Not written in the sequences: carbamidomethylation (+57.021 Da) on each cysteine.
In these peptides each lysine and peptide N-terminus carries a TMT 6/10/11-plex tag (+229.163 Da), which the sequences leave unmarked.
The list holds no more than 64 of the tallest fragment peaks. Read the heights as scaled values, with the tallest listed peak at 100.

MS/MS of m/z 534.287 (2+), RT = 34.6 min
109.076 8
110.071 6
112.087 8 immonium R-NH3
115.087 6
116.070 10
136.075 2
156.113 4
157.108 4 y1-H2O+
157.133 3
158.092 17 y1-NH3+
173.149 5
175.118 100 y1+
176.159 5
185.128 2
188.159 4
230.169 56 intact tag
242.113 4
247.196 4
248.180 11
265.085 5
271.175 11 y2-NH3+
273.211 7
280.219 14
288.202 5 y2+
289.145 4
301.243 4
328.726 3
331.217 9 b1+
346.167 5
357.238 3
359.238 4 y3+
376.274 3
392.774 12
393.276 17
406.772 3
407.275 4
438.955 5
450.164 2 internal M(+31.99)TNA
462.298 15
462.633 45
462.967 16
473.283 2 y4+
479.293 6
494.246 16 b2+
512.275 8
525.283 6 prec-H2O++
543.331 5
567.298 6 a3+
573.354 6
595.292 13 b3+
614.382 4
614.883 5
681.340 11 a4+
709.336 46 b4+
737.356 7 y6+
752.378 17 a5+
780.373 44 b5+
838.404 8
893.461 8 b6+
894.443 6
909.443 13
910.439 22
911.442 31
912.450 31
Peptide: TM(+31.99)TNALR
Posterior probability: 90%
Mods: dioxidation on M2; Chemical formula: C40[13C]4H79N12[15N]O15S; Calculated mass: 1066.5644 Da; Share of listed intensity explained: 50%; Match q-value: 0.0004; Neutral mass: 1066.559 Da; Order not shown by the fragments: none

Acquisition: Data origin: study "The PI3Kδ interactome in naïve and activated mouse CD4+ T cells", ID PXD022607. The sample derives from Mus musculus. Sample details: material: CD4+ T cell blasts; extract: streptavidin affinity purification; mixed: p110δ-AviTag vs control pull-down, unstimulated vs TCR-stimulated. Proteolysis: trypsin. Mass spectrometer: Q Exactive Plus. Fragmentation method: HCD.